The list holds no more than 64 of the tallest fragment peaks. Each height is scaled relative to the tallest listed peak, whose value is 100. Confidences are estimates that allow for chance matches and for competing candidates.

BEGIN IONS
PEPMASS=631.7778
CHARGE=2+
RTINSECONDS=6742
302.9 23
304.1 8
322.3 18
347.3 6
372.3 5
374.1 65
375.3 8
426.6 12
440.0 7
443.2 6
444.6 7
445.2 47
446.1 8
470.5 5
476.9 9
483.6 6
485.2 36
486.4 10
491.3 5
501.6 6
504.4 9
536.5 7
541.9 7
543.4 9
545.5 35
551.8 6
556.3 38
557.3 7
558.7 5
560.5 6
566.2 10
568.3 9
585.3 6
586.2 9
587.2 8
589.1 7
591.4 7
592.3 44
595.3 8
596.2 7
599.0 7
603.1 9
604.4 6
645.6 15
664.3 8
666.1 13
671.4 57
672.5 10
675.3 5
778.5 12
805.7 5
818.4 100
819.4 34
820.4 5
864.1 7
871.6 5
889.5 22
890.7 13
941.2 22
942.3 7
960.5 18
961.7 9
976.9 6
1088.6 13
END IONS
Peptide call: (ac)-MEAAFDAYFR [0.99]
Order not shown by the fragments: none
Fragment annotation: y2+ (322.3); y3+ (485.2); y4+ (556.3); y5+ (671.4); y6+ (818.4); y7+ (889.5); y8+ (960.5); y9++ (545.5); b2+ (302.9); b3+ (374.1); b4+ (445.2); b5+ (592.3); b7+ (778.5); b8+ (941.2); b9+ (1088.6); y7-H2O+ (871.6); b3+ M+1 (375.3); b4+ M+1 (446.1); y3+ M+1 (486.4); y4+ M+1 (557.3); y5+ M+1 (672.5); y6+ M+1 (819.4); y7+ M+1 (890.7); b8+ M+1 (942.3); y8+ M+1 (961.7)

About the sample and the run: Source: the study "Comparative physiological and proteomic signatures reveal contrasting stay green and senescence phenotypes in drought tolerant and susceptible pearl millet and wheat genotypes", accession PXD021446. Organisms in this study: Triticum aestivum and [Pennisetum] glaucum subsp. monodii. Recorded for this sample: extract: total protein, SDS-PAGE pre-fractionated, in-gel tryptic digest. The proteins were cleaved with trypsin. Instrument and fragmentation method: LTQ Orbitrap Elite, CID. Fragments were measured at unit resolution, so match them within 0.5 m/z.